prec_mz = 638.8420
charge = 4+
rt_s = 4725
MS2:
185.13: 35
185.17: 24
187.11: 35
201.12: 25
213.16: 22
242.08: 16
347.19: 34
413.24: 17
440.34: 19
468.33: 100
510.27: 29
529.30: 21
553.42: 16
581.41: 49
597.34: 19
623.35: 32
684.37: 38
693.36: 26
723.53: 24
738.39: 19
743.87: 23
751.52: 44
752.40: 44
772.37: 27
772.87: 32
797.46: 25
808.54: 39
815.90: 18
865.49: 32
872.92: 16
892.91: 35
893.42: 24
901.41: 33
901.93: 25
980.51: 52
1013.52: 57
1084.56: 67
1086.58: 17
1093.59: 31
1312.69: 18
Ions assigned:
  347.19 y3
  597.34 y5
  684.37 y6
  797.46 y7
  1013.52 y9
  1084.56 y10
  1312.69 y12
  743.87 y13^2
  772.37 y14^2
  815.90 y15^2
  872.92 y16^2
  901.41 y17^2
  468.33 b4
  581.41 b5
  751.52 b7
  808.54 b8
  892.91 y17-NH3^2
  440.34 a4
  185.17 internal-VL-CO
  201.12 internal-LS
  213.16 internal-VL
  772.87 y14^2 iso1
Call: RVLVIGLGNSGC(pam)DIASELSHIAEK (firm)
Molecular formula: C109H186N32O36S | Calculated monoisotopic mass: 2551.3428 Da | Share of listed intensity explained: 61% | Bond coverage: 14 of 23 | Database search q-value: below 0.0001 | Protein match: Flavin-containing monooxygenase 3 (FMO3, Q8HYJ9) | Protein positions: 186-209 | Precursor neutral mass: 2551.339 Da
Likely also present: LALDIEIATYR (2+), giving b2 185.13, b4 413.24, y4 510.27, y5 623.35, y6 752.40, y8 980.51, y9 1093.59

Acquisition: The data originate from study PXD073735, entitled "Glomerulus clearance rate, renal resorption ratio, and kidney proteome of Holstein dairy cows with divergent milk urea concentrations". The sample material stems from Bos taurus. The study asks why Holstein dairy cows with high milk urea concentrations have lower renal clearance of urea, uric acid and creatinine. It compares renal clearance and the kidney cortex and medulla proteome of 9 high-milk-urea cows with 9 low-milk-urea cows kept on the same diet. Sample conditions: strain: German Holstein; material: kidney cortex and medulla; medium: total mixed ration, 15% crude protein. Enzyme used for proteolysis: trypsin. Spectra from Q Exactive HF.